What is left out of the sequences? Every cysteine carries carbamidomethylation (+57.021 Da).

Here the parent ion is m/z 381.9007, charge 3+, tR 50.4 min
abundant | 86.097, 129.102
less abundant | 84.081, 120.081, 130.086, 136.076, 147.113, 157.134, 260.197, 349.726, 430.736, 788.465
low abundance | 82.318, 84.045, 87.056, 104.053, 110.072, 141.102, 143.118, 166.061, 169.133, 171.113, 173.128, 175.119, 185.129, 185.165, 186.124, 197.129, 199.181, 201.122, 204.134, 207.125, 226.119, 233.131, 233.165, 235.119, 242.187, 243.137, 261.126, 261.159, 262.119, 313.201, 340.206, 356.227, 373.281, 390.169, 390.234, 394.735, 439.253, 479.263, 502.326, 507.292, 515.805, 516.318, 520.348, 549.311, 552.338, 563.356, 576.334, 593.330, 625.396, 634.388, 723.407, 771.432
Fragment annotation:
| m/z | ion |
|---|---|
| 147.113 | y(1) +K |
| 260.197 | y(2) +I |
| 373.281 | y(3) +I |
| 520.348 | y(4) +F |
| 634.388 | y(5) +N |
| 788.465 | y(7) +PG |
| 394.735 | y(7)^2 |
| 515.805 | y(9)^2 +KN |
| 242.187 | b(2) +IK |
| 356.227 | b(3) +N |
| 129.102 | y(1)-18 |
| 130.086 | y(1)-17 |
| 771.432 | y(7)-17 |
| 507.292 | y(9)-17^2 |
| 233.165 | int(FI-28) |
| 261.159 | int(FI) |
| 262.119 | int(NF) |
| 84.081 | imm K-17 |
| 86.097 | imm L/I |
| 87.056 | imm N |
| 120.081 | imm F |
Candidate: IKNPGNFIIK (confidence 99%)
Mods: none; Formula: C54H90N14O13; Mass error: -0.8 ppm; Explained intensity: 57%; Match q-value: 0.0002; Measured neutral mass: 1142.680 Da

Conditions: Proteolytic enzyme: trypsin.